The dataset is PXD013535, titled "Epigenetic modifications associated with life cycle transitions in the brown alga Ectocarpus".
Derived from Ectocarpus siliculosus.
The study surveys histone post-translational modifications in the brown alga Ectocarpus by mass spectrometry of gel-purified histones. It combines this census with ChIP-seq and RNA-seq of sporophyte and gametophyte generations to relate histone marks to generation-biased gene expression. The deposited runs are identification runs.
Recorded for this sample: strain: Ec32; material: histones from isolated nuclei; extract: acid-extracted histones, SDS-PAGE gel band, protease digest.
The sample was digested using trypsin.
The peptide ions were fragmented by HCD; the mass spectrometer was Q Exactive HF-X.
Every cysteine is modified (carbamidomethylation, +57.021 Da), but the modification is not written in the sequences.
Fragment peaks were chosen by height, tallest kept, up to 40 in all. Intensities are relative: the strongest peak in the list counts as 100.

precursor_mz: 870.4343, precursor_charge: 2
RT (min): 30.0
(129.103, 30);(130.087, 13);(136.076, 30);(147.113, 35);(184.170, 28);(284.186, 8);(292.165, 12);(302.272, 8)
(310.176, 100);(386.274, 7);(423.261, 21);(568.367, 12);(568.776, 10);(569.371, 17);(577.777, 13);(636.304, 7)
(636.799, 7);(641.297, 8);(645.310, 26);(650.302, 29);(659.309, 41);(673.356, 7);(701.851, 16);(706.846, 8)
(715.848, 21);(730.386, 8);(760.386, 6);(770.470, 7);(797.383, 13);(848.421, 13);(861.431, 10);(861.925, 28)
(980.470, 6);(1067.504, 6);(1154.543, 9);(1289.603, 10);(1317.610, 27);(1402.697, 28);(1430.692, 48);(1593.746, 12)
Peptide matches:
1. TNKRTESYSSYIYK [near certain, 99%]
Modified residues: none; Elemental formula: C77H118N20O26; Monoisotopic mass: 1738.8526 Da; Backbone bonds with an ion: 7 of 13; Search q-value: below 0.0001; Neutral mass: 1738.854 Da
Peak annotations: 147.113 y1, 310.176 y2, 423.261 y3, 673.356 y5, 760.386 y6, 730.386 b6, 980.470 b8, 1067.504 b9, 1154.543 b10, 577.777 b10++, 1317.610 b11, 659.309 b11++, 1430.692 b12, 715.848 b12++, 1593.746 b13, 797.383 b13++, 129.103 y1-H2O, 130.087 y1-NH3, 292.165 y2-H2O, 568.776 b10-H2O++, 650.302 b11-H2O++, 706.846 b12-H2O++, 1402.697 a12, 861.431 precursor-H2O++, 861.925 precursor-NH3++, 136.076 Imm-Y